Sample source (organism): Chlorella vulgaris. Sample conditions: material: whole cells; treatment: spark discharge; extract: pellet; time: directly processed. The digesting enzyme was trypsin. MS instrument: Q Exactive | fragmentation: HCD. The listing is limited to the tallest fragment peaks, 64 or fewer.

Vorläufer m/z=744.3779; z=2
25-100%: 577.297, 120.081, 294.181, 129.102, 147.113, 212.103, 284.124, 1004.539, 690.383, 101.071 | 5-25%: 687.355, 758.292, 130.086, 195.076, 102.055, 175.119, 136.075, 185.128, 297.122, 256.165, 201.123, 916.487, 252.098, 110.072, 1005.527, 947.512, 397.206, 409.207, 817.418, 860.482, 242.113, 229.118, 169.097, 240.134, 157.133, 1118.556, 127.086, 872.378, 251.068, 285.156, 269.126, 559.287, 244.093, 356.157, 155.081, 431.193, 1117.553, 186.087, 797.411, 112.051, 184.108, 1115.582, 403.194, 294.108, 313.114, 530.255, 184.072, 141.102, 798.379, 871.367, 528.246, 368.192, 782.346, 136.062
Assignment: NPGSQGSGILPADFK
Reliability: confident
PTMs: none
Monoisotopic mass: 1486.7416 Da
Intensity explained: 65%
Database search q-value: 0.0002
Source protein: Chlorophyll a-b binding protein, chloroplastic (D9Q98_000471, A0A9D4TYA8)
Position in protein: 161-175
Neutral mass: 1486.741 Da
Order not shown by the fragments: G8-I9, P11-A12
What each peak is: 577.30 (y5), 120.08 (imm(F)), 294.18 (y2), 129.10 (y1-H2O), 147.11 (y1), 212.10 (b2), 284.12 (int(PAD)), 1004.54 (y10), 690.38 (y6), 101.07 (imm(Q)), 687.36 (y14²⁺), 130.09 (y1-NH3), 195.08 (b2-NH3), 252.10 (b3-NH3), 947.51 (y9), 397.21 (int(LPAD)), 409.21 (y3), 860.48 (y8), 242.11 (int(PGS)), 169.10 (int(PA)), 127.09 (int(PG-CO)), 269.13 (b3), 559.29 (y5-H2O), 356.16 (b4), 155.08 (int(PG)), 431.19 (int(PADF)), 186.09 (int(QG)), 184.11 (a2), 1115.58 (y11-NH3), 141.10 (int(PA-CO)), 798.38 (b9)